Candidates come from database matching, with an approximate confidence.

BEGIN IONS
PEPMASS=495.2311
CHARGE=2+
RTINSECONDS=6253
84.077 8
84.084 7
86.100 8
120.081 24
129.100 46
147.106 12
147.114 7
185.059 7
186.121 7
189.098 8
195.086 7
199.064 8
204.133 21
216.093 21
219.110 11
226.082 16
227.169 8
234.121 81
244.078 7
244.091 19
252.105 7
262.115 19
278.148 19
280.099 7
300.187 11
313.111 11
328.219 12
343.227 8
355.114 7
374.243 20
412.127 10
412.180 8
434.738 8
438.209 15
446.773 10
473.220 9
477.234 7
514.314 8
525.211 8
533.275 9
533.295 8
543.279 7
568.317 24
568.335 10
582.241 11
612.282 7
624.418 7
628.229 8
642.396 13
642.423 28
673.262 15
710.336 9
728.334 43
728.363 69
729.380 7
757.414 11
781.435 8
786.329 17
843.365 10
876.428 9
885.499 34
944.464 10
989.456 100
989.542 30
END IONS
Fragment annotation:
147.114: y1
204.133: y2
374.243: y4
568.317: y6
728.363: y7
438.209: y8++
262.115: b2
673.262: b6
786.329: b7
843.365: b8
300.187: y3-NH3
234.121: a2
120.081: imm F
Rank 1: (cam)-GFC(cam)GHGIGK
Reliability: 0.70

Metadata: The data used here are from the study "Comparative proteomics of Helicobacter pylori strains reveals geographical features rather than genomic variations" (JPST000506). Sample conditions: organism: Helicobacter pylori. Digestion: trypsin.